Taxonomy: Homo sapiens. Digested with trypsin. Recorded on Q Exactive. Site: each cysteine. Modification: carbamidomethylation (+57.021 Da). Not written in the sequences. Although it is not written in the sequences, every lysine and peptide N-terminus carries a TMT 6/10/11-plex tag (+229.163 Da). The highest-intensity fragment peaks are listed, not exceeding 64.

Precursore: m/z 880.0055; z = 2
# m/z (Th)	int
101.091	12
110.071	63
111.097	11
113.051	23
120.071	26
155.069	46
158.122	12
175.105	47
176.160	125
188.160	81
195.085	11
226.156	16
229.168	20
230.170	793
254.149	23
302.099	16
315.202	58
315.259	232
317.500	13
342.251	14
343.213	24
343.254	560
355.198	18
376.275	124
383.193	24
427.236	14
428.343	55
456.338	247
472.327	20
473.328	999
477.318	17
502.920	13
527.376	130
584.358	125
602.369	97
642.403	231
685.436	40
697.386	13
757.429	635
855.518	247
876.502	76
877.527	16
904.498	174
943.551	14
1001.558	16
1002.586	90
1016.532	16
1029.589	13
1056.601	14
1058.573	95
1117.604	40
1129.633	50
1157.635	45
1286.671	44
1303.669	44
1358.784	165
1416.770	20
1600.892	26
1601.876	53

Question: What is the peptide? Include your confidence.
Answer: LIADDFPGVEPK, probability 99%

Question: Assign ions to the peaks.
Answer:
whole tag	230.17
PGV internal	254.15
ADD internal	302.10
a1	315.26
b1	343.25
y1	376.28
PGVE internal	383.19
a2	428.34
b2	456.34
y2	473.33
b3	527.38
y3-H2O	584.36
y3	602.37
b4	642.40
b5	757.43
y6	855.52
a6	876.50
b6	904.50
b7	1001.56
y7	1002.59
b8	1058.57
y8	1117.60
b9	1157.64
b10	1286.67
y10	1303.67
y11	1416.77

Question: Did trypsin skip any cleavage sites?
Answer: None were missed.